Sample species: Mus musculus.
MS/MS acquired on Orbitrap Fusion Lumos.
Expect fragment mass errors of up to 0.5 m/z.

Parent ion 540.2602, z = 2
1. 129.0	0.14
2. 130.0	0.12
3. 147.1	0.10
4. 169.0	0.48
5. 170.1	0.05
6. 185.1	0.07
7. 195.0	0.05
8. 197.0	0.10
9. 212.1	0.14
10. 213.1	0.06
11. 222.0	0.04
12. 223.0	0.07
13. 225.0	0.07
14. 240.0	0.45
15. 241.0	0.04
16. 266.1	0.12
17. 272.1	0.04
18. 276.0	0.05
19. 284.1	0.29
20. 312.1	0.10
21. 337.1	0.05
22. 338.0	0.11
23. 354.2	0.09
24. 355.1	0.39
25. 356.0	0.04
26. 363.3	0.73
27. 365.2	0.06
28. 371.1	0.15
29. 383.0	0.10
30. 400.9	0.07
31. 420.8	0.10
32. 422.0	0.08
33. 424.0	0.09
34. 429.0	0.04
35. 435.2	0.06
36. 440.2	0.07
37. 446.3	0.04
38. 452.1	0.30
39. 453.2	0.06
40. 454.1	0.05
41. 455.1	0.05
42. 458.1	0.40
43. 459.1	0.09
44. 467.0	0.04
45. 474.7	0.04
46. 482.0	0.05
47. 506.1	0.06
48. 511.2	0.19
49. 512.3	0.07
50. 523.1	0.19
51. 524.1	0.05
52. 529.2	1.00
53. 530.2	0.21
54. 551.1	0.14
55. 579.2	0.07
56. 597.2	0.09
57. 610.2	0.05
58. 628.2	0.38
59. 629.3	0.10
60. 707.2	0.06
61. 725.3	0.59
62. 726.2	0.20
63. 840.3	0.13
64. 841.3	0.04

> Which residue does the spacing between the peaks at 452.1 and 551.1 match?
The difference is 99.0, which corresponds to valine (V), residue mass 99.1.

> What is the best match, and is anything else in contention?
[-17.0265]-QQDPVASSHK
Assignment confidence: confident, 99%

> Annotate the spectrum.
129.0: y1-H2O
147.1: y1
212.1: a2
222.0: b2-H2O
223.0: b2-NH3
240.0: b2
266.1: y2-H2O
284.1: y2
337.1: b3-H2O
338.0: b3-NH3
354.2: y3-NH3 or y7-H2O 2+
355.1: b3
356.0: b3 M+1
363.3: y7 2+
371.1: y3
420.8: y8 2+
424.0: a4
435.2: b4-NH3
440.2: y4-H2O
452.1: b4
453.2: b4 M+1
458.1: y4
459.1: y4 M+1
511.2: y5-H2O
512.3: y5-H2O M+1
529.2: y5
530.2: y5 M+1
551.1: b5
610.2: y6-H2O
628.2: y6
629.3: y6 M+1
707.2: y7-H2O
725.3: y7
726.2: y7 M+1
840.3: y8
841.3: y8 M+1